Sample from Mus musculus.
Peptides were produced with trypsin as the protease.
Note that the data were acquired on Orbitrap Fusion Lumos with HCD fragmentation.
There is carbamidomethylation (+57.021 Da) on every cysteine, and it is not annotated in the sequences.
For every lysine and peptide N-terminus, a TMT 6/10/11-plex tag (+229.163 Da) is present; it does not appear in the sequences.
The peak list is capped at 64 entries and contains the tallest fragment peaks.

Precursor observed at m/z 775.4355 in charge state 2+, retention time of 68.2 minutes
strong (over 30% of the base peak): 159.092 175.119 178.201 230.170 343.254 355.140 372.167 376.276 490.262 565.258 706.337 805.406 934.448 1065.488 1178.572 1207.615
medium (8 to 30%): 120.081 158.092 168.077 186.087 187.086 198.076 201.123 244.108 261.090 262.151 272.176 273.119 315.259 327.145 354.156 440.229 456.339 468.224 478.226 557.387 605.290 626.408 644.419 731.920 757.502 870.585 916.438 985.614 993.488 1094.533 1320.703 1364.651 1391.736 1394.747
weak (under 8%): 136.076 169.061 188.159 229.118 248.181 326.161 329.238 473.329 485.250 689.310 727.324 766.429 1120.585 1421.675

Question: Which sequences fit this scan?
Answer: LLTSILDSSERS
Match confidence: 99%

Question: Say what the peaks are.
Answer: {"whole tag": 230.170, "y2": 262.151, "a1": 315.259, "b1": 343.254, "b2": 456.339, "y4": 478.226, "b3": 557.387, "y5": 565.258, "b4-H2O": 626.408, "b4": 644.419, "b5": 757.502, "parent-H2O++": 766.429, "b6": 870.585, "b7": 985.614, "y9": 993.488, "y10": 1094.533, "y11": 1207.615}

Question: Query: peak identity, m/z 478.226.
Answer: The peak at m/z 478.226 belongs to y4, i.e. the last 4 residues (SERS), charge 1+.

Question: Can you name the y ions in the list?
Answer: y2, y4, y5, y9, y10 and y11.

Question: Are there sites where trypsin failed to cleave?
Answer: Count: 1. Location: after R11.

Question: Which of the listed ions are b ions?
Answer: b1, b2, b3, b4, b5, b6 and b7.